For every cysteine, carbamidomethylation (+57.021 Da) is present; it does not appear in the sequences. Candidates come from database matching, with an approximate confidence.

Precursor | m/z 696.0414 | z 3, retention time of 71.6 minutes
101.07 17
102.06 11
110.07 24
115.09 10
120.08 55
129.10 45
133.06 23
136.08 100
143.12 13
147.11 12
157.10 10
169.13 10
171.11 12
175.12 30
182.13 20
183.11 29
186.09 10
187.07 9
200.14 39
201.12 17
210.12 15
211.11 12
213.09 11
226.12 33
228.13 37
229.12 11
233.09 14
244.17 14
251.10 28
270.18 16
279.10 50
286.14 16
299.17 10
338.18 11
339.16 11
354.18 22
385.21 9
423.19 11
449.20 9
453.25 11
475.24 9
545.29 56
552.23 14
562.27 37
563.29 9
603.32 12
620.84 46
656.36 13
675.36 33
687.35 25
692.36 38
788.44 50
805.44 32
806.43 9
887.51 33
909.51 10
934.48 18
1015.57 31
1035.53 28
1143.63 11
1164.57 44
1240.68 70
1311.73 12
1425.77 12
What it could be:
* YDIGVINAPQQVIISHYR 99%
Mods: none; Theoretical neutral mass: 2085.1007 Da; Error: +0.8 ppm; Share of listed intensity explained: 64%; Bonds covered: 14 of 17; Source protein: Solute carrier family 2, facilitated glucose transporter member 2 (SLC2A2, P11168); Observed mass: 2085.102 Da; Stretches of unproven order: Y1-D2, I3-G4, V5-I6
Ion assignments: 101.07 Imm-Q, 110.07 Imm-H, 129.10 internal GV-CO, 136.08 Imm-Y, 143.12 internal IG-CO, 157.10 internal GV, 171.11 internal IG, 175.12 y1, 183.11 internal IS-H2O, 186.09 internal NA, 200.14 internal IN-CO, 201.12 internal IS, 226.12 internal PQ, 228.13 internal IN, 229.12 internal DI, 251.10 a2, 270.18 internal IGV, 279.10 b2, 286.14 internal DIG, 299.17 internal INA, 338.18 y2, 354.18 internal PQQ, 385.21 internal DIGV, 449.20 b4, 453.25 internal PQQV, 475.24 y3, 562.27 y4, 620.84 y10++, 656.36 y11++, 675.36 y5, 788.44 y6, 887.51 y7, 1015.57 y8, 1143.63 y9, 1240.68 y10, 1311.73 y11, 1425.77 y12

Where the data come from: The sample under study is from Homo sapiens. Recorded for this sample: material: liver tissue; method: LC-MS/MS, Q Exactive HF. The fragmentation method was HCD.